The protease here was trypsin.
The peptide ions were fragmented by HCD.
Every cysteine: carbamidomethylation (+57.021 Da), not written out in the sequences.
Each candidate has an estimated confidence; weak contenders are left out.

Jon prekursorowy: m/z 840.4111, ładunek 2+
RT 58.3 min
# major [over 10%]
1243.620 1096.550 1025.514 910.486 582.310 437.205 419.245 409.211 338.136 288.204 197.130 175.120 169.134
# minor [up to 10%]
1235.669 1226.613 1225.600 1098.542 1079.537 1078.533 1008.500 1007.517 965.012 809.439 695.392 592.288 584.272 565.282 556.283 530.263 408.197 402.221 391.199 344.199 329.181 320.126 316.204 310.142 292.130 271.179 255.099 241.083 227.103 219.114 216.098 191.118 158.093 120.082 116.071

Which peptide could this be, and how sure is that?
* [-17.0265]-QEPVFADTNIYMLR	99%

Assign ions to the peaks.
mz,ion
120.082,immonium F
158.093,y1-17
169.134,internal-PV-28
175.120,y1
191.118,internal-FA-28
197.130,internal-PV
216.098,internal-TN
219.114,internal-FA
227.103,internal-EP
241.083,b2
271.179,y2-17
288.204,y2
310.142,a3
320.126,b3-18
329.181,internal-TNI
338.136,b3
344.199,internal-PVF
391.199,internal-NIY
402.221,y3-17
408.197,internal-IYM
409.211,a4
419.245,y3
437.205,b4
530.263,internal-PVFAD
556.283,a5
565.282,y4-17
582.310,y4
584.272,b5
695.392,y5
809.439,y6
910.486,y7
1025.514,y8
1078.533,y9-18
1079.537,y9-18 M+1
1096.550,y9
1225.600,y10-18
1226.613,y10-18 M+1
1243.620,y10

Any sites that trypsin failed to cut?
It has none.

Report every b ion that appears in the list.
b2, b3, b4 and b5.

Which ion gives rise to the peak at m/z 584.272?
What appears at m/z 584.272 is b5, namely the first 5 residues (QEPVF), charge 1+.